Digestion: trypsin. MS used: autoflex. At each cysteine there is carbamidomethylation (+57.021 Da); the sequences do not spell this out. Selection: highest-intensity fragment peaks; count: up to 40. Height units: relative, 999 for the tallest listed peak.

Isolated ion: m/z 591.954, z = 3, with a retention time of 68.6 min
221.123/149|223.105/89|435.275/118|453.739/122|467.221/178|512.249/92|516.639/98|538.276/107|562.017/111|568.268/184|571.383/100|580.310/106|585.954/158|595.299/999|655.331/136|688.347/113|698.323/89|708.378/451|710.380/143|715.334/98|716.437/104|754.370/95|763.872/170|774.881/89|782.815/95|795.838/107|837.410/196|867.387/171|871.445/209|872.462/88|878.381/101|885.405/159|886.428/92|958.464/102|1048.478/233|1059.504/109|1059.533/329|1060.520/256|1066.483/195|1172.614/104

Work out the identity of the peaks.
y3 435.275 | internal SEHL 467.221 | parent-H2O(3+) 585.954 | y4 595.299 | y10(2+) 655.331 | y5 708.378 | b6 715.334 | y12-H2O(2+) 754.370 | y6 871.445 | b8-H2O 885.405 | y7 958.464 | b9-H2O 1048.478 | y8 1059.533 | b9 1066.483 | y9 1172.614

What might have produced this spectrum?
TFSEHLTSYICFLR
Est. probability: 0.99

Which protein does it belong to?
Protein phosphatase 1 regulatory subunit 21 (PPP1R21, Q6ZMI0), residues 341 to 354.

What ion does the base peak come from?
You are looking at y4 at m/z 595.299, which corresponds to the last 4 residues (CFLR), charge 1+.

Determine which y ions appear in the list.
y3, y4, y5, y6, y7, y8, y9 and y10.